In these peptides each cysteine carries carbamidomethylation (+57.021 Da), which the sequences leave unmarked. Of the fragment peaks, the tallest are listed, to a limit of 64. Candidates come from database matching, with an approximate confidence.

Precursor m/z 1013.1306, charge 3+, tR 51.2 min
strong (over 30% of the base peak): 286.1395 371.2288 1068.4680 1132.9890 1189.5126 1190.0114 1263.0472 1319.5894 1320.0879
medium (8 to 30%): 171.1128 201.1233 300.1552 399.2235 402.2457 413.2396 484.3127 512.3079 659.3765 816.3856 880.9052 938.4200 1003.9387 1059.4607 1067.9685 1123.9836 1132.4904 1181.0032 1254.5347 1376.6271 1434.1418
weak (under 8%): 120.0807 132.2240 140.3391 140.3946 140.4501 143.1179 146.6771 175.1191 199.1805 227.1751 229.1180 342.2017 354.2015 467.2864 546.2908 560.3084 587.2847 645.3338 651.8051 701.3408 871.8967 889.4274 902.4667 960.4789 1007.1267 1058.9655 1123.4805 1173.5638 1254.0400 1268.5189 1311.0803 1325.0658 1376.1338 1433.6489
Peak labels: 175.1191 is y1, 402.2457 is y3, 645.3338 is y5, 1173.5638 is y9, 587.2847 is y9 2+, 651.8051 is y10 2+, 701.3408 is y11 2+, 816.3856 is y13 2+, 880.9052 is y14 2+, 938.4200 is y15 2+, 1003.9387 is y16 2+, 1067.9685 is y17 2+, 1132.4904 is y18 2+, 1189.5126 is y19 2+, 1263.0472 is y20 2+, 1319.5894 is y21 2+, 1376.1338 is y22 2+, 1433.6489 is y23 2+, 171.1128 is b2, 286.1395 is b3, 399.2235 is b4, 512.3079 is b5, 659.3765 is b6, 902.4667 is b8, 871.8967 is y14-H2O 2+, 1058.9655 is y17-H2O 2+, 1059.4607 is y17-NH3 2+, 1123.9836 is y18-NH3 2+, 1181.0032 is y19-NH3 2+, 1254.0400 is y20-H2O 2+, 1254.5347 is y20-NH3 2+, 1311.0803 is y21-NH3 2+, 143.1179 is a2, 371.2288 is a4, 484.3127 is a5, 1007.1267 is parent-NH3 3+, 199.1805 is int IL-CO, 201.1233 is int DI-CO, 227.1751 is int IL, 229.1180 is int DI, 300.1552 is int ADI, 342.2017 is int DIL, 413.2396 is int ADIL, 120.0807 is imm(F), 1068.4680 is y17 2+ isotope, 1132.9890 is y18 2+ isotope, 1190.0114 is y19 2+ isotope, 1320.0879 is y21 2+ isotope, 1376.6271 is y22 2+ isotope, 1434.1418 is y23 2+ isotope
Top candidate: VADILFNEQMDETEVEERNEQDVQR via the M+1 peak
Probability correct: 90%
Not ruled out: nothing close
Chemical formula: C125H198N36O50S
Monoisotopic mass: 3035.3778 Da
Explained intensity: 94%
Neutral mass: 3036.370 Da (M+1 peak)

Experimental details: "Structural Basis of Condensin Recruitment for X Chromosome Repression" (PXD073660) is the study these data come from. Origin (species): Caenorhabditis elegans. Sample conditions: treatment: BS3 cross-linking; dose: 0.5 mM BS3; extract: in-gel trypsin digest of cross-linked bands. The proteins had been digested by trypsin. The mass spectrometer was Orbitrap Ascend.